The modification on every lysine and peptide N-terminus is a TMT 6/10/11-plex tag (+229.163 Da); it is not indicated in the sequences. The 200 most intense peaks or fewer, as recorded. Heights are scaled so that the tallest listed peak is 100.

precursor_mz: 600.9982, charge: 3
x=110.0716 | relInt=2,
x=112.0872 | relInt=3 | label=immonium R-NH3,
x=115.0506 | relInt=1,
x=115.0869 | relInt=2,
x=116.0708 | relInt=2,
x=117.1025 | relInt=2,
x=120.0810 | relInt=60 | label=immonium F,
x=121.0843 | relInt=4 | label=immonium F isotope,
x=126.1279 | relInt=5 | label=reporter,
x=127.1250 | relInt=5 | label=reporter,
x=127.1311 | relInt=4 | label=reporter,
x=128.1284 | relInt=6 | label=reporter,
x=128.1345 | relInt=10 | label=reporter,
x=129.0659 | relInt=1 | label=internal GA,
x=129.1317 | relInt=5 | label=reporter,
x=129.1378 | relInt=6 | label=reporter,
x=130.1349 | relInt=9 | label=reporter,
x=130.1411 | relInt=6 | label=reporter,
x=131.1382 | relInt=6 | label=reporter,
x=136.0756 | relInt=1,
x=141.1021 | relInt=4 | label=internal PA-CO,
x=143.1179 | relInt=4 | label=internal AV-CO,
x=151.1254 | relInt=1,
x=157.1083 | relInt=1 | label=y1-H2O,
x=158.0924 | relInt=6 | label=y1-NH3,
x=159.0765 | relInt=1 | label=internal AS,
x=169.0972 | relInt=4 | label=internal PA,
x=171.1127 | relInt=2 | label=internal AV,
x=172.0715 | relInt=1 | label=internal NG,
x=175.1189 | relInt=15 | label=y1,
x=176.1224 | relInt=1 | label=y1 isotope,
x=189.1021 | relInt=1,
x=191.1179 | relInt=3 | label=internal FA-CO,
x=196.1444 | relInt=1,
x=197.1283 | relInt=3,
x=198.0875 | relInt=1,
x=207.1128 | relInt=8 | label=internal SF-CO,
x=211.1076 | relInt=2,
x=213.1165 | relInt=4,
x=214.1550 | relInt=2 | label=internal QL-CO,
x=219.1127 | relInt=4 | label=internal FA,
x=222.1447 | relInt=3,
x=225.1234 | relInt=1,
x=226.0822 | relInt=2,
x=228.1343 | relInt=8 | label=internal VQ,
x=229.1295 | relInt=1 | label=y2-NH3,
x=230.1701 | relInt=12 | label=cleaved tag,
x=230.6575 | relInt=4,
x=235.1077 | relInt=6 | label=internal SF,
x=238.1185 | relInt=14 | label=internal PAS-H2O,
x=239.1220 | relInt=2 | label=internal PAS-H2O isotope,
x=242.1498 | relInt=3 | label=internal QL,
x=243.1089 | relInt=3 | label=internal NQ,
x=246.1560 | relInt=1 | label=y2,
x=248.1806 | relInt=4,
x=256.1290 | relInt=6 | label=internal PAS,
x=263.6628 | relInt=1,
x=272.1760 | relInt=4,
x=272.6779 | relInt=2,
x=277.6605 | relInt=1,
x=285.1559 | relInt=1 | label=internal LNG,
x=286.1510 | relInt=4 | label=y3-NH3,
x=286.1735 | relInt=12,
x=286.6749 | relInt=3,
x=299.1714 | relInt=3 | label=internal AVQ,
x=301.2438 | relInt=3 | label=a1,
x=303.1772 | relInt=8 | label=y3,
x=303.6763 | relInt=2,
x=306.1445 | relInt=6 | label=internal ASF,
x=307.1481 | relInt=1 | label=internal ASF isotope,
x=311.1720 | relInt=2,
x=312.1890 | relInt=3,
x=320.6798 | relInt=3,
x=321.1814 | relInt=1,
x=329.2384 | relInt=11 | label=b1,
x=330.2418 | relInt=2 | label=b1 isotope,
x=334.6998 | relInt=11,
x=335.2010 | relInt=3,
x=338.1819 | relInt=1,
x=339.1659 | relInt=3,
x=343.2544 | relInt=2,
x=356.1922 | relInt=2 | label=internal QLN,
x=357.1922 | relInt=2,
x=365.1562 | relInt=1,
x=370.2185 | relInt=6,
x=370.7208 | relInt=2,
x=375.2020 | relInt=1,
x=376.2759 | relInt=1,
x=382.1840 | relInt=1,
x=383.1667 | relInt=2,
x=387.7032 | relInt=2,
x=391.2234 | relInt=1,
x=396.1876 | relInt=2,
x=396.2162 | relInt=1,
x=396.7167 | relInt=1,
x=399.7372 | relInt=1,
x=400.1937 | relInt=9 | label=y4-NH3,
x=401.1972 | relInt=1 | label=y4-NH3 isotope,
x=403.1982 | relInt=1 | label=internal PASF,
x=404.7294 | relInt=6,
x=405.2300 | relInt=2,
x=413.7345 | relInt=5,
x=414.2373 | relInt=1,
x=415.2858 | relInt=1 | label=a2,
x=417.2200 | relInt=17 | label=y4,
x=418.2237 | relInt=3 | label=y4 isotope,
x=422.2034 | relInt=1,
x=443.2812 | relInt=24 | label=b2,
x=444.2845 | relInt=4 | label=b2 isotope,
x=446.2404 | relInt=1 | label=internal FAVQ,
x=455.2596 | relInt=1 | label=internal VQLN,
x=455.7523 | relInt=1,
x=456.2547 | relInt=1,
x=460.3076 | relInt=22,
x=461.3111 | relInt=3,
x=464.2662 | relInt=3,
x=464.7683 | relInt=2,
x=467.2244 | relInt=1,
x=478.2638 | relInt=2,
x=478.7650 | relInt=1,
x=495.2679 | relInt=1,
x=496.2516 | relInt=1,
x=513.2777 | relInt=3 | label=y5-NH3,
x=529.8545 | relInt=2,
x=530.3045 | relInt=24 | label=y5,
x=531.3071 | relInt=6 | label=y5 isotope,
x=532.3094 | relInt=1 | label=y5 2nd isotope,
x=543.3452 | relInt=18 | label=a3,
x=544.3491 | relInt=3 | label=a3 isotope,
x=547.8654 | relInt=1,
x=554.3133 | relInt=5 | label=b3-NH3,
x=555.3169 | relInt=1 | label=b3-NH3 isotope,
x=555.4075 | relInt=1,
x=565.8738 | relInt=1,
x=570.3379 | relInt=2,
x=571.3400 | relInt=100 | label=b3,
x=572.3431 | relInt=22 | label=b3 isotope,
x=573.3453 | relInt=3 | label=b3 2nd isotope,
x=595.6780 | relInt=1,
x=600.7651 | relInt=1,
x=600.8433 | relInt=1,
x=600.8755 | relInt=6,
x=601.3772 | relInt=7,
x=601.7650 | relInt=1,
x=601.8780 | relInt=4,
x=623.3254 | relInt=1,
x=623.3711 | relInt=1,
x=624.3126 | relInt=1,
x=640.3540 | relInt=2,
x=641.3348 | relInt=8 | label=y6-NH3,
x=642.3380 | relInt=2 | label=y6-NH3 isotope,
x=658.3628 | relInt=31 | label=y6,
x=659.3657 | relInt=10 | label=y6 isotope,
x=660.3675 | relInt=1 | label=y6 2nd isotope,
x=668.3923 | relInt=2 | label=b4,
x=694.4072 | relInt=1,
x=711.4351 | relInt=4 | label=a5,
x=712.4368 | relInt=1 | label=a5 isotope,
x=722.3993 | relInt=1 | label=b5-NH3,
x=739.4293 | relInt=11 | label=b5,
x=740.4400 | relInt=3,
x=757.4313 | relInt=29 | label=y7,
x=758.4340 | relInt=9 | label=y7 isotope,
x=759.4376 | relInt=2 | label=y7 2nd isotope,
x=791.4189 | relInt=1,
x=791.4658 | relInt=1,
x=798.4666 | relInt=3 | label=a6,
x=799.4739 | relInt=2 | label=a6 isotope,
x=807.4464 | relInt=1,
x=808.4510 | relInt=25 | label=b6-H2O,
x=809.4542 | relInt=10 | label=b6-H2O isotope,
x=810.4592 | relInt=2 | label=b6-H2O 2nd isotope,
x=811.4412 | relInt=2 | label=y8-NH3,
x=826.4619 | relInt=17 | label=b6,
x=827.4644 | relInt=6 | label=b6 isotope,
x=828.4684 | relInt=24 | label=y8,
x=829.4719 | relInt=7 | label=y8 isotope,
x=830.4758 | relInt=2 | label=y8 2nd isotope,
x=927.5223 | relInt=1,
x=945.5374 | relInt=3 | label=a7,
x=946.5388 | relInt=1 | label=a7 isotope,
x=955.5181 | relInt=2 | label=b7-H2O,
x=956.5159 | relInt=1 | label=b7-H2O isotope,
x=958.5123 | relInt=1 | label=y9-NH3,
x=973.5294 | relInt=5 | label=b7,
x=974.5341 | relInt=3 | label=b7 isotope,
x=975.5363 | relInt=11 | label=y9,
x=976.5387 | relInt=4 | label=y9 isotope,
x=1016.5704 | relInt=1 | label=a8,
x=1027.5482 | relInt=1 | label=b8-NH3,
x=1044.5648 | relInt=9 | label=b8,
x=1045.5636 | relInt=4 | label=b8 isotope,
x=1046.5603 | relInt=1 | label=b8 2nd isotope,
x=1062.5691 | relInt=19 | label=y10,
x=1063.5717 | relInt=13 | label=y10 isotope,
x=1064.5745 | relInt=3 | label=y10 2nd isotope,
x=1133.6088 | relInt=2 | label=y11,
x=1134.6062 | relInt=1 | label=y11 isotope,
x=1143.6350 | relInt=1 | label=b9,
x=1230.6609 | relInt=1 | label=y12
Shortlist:
- VNQPASFAVQLNGAR - 0.99
Modified residues: only the fixed ones
Chemical formula: C76[13C]4H130N23[15N]O23
Calculated mass: 1799.9845 Da
Error: -6.5 ppm
Backbone bonds with an ion: 14 of 14
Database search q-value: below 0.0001
Protein: Filamin C (FLNC, A0A3Q2HZB0)
Location: 2588-2602
Observed mass: 1799.973 Da
Residues whose order the peaks leave open: none

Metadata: The origin of the sample is Equus caballus. Recorded for this sample: strain: Warmblood; material: gluteus medius muscle; mixed groups: myofibrillar myopathy and control horses in one TMT10 set; extract: RIPA buffer protein extract, tryptic peptides. Digestion of the proteins employed trypsin. For these measurements the instrument was Q Exactive HF.